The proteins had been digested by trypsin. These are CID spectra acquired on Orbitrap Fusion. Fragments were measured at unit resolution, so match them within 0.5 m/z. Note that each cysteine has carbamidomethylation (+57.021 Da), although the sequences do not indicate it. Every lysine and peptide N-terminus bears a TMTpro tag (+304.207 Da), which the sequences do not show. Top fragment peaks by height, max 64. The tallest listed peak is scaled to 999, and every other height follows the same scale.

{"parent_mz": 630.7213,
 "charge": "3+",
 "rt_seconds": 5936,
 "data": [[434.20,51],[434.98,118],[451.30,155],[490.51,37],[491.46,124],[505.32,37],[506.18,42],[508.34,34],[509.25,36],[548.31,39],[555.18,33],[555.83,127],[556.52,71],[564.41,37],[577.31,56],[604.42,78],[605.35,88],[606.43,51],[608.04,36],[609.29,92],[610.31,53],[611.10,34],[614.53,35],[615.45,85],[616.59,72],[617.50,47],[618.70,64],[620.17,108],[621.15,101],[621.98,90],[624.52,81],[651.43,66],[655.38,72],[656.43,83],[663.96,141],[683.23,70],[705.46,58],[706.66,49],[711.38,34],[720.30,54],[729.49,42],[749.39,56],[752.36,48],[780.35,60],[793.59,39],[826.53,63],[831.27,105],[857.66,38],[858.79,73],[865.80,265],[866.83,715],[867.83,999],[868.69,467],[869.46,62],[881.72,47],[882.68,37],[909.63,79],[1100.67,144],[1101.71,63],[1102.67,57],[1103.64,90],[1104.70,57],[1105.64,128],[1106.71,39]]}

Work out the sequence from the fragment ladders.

Converting the precursor at m/z 630.7213 (3+) to neutral mass gives 1889.142 Da.

y ladder (C-terminus first), start = water + proton (19.018):
y1 451.30: +432.28 = K(+304.21)
y2 564.41: +113.11 = L/I
y3 651.43: +87.02 = S
y5 909.63: +258.20 = a gap consistent with E + E
Gap between the last y ion and the whole peptide (MH+): 980.52 = residues not identified by this step

Together the steps give [gap 980.52][gap 258.20]SLK, with each open stretch written as its mass. Any L could be I.

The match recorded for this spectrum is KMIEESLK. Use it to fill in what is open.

980.52 Da is [+304.2071]-K[+304.2071]MI, whose residues add up to 980.634.
258.20 Da is EE, whose residues add up to 258.085.
Total: 1889.148 Da calculated, 1889.142 Da from the precursor.

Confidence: 99%
Ion assignments: 451.30 y1; 663.96 b6++; 555.83 b4++; 491.46 b3++; 434.98 b2++; 909.63 y5; 651.43 y3; 564.41 y2